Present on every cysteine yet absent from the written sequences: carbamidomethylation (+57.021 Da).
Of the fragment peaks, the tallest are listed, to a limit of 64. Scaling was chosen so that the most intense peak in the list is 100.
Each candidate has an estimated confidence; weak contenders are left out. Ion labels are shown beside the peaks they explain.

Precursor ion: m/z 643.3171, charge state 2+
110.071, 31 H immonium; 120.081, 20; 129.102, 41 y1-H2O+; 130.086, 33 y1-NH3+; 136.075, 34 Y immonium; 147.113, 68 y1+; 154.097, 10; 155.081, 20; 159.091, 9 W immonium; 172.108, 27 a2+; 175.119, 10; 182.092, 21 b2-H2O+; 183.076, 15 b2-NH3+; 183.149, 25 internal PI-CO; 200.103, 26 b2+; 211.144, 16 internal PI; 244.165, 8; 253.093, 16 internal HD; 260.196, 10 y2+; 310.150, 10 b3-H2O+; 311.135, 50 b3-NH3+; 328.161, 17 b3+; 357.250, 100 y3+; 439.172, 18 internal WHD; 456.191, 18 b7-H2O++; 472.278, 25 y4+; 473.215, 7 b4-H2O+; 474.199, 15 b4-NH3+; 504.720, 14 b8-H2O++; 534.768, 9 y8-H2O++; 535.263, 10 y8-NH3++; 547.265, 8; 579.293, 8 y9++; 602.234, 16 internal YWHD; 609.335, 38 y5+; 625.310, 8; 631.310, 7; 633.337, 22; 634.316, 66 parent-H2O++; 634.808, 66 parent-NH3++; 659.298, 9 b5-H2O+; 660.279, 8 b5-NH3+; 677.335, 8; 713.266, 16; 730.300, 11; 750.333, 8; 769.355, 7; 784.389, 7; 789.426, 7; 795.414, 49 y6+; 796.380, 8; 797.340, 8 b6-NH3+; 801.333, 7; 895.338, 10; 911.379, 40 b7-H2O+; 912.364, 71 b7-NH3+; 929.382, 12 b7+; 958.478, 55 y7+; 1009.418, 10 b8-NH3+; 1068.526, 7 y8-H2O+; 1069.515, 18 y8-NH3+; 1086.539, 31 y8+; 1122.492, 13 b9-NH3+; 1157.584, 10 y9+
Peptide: QAQYWHDPIK (99%)
Modifications: none; Elemental formula: C60H84N16O16; Calculated monoisotopic mass: 1284.6251 Da; Share of listed intensity explained: 86%; Bonds covered: 9 of 9; Protein's organism: Mus musculus; Peptide ends: one end was not made by the enzyme

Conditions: Species listed for the study: Homo sapiens and Mus musculus. Sample details: strain: C57BL/6; material: cerebellum; genotype: wild type; extract: whole tissue lysate (8 M urea); method: Orbitrap Exploris 480. The protein sample was treated with trypsin for digestion. The experiment used HCD for fragmentation.